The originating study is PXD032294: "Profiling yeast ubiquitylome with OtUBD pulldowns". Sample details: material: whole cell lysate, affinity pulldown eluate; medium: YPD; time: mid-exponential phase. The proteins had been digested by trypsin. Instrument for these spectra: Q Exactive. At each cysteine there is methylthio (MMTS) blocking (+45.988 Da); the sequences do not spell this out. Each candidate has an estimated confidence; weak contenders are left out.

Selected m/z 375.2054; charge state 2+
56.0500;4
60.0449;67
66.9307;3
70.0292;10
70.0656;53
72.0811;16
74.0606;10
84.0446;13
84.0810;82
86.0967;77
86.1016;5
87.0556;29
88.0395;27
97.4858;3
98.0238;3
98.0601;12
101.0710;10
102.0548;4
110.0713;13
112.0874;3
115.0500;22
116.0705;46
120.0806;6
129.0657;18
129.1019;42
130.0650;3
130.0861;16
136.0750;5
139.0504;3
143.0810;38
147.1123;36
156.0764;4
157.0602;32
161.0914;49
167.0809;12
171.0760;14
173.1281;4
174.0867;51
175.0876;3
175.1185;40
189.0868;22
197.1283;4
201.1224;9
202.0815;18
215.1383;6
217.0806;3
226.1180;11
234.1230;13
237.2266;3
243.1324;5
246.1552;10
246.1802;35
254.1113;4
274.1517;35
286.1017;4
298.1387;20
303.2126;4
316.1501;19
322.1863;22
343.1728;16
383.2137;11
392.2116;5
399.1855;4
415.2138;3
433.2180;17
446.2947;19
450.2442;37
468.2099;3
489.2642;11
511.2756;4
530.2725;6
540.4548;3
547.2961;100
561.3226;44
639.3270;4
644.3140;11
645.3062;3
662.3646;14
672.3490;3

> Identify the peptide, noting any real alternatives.
1. STDSIVK [almost certain, 98%]

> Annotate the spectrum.
y1 at 147.1123, y2 at 246.1802, y4 at 446.2947, y5 at 561.3226, y6 at 662.3646, b2 at 189.0868, y1-H2O at 129.1019, y1-NH3 at 130.0861, y4-NH3(2+) at 215.1383, b2-H2O at 171.0760, b3-H2O at 286.1017, a1 at 60.0449, a2 at 161.0914, int DSI-H2O at 298.1387, int DSI at 316.1501, int DSIV at 415.2138, immonium V at 72.0811, immonium T at 74.0606, immonium K-NH3 at 84.0810, immonium L/I at 86.0967, immonium D at 88.0395

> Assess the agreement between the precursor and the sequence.
Theory gives m/z 375.2056; the error is then -0.6 ppm.

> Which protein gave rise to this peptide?
Large ribosomal subunit protein eL14A (RPL14A, P36105), residues 2 to 8 (not unique: other genes encoding it, 1).

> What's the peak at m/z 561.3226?
Assignment for m/z 561.3226: y5, i.e. the last 5 residues (DSIVK), charge 1+.